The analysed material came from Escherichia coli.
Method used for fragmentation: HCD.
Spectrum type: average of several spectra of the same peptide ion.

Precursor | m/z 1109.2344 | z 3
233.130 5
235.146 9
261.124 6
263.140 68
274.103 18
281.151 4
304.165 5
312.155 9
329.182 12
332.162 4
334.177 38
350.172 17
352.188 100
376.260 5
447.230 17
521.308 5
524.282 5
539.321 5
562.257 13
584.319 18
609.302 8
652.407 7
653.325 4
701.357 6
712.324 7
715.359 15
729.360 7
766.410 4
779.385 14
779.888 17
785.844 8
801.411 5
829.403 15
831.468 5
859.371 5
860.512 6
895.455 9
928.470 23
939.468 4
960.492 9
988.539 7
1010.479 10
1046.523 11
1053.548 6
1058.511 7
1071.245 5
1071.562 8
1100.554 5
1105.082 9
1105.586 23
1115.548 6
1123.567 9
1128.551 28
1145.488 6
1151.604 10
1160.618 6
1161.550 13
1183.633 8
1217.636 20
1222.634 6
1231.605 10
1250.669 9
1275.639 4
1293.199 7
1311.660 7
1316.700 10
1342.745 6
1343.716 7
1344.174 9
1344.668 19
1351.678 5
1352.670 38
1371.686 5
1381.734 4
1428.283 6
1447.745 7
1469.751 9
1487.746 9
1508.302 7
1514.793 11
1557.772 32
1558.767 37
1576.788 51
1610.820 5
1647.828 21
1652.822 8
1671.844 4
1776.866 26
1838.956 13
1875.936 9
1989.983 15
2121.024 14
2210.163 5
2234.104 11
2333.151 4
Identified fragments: 332.162 is internal TTF-H2O; 350.172 is internal TTF; 524.282 is y4; 653.325 is y5; 766.410 is y6; 779.888 is y13-H2O++; 895.455 is y7; 1010.479 is y8; 1123.567 is y9; 1222.634 is y10; 1351.678 is y11; 1352.670 is y23++; 1558.767 is y13-H2O; 1576.788 is y13; 1647.828 is y14; 1776.866 is y15; 1875.936 is y16; 1989.983 is y17; 2121.024 is y18; 2234.104 is y19; 2333.151 is y20
Rank 1: N[Deamidated]KLHKAHYVLMNVEAPQEVIDELETTFR
How sure: very strong
Explained intensity: 26%
Bonds covered: 17 of 27
Source protein: Small ribosomal subunit protein bS6 (rpsF, P02358)
Protein positions: 52-79